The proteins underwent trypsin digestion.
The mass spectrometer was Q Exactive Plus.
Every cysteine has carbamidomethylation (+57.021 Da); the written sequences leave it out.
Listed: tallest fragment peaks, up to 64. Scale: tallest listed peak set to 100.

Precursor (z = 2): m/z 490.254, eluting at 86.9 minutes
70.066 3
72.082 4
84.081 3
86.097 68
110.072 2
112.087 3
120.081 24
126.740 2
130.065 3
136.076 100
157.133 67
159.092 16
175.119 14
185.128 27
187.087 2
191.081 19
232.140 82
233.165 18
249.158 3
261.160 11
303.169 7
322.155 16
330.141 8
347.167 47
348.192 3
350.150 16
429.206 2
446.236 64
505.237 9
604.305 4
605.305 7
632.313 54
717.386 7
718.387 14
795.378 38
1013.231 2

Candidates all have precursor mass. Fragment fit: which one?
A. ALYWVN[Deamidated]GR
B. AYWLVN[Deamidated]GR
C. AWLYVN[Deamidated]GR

A, ALYWVN[Deamidated]GR.

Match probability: 99%
Fragment ions:
136.076 → imm Y
232.140 → y(2)
86.097 → imm L/I
157.133 → a(2)
446.236 → y(4)
632.313 → y(5)
347.167 → y(3)
795.378 → y(6)
185.128 → b(2)
350.150 → internal YW
322.155 → internal YW-CO
159.092 → imm W
175.119 → y(1)
330.141 → y(3)-NH3
72.082 → imm V
112.087 → imm R-NH3
348.192 → b(3)
429.206 → y(4)-NH3